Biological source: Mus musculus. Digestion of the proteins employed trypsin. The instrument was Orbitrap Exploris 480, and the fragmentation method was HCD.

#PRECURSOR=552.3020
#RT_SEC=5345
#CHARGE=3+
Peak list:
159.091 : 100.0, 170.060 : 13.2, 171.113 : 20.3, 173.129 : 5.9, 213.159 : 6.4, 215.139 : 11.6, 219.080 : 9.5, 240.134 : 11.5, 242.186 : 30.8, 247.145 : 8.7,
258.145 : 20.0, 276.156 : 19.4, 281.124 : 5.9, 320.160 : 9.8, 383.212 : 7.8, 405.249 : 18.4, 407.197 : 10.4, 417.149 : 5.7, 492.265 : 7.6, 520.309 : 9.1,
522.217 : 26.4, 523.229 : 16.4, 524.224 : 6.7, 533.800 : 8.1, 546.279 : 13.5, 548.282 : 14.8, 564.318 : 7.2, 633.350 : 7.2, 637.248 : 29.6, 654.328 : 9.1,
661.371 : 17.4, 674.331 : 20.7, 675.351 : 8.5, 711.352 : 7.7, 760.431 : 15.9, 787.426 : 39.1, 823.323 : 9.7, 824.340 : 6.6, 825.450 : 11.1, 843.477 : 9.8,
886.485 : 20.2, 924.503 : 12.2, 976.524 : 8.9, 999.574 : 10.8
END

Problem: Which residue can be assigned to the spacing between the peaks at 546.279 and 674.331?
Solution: gap=128.052; residue=glutamine (Q); residue mass=128.059

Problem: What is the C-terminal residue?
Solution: R, arginine.

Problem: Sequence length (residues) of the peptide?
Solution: 15 residues in total.

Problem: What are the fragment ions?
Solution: y6 (787.426), y5 (674.331), b2 (171.113), y7 (886.485), y4 (546.279), y8 (999.574), y3 (383.212), y10++ (564.318)

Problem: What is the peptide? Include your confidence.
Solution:
1. AVLEDGALVLQYHAR - 0.99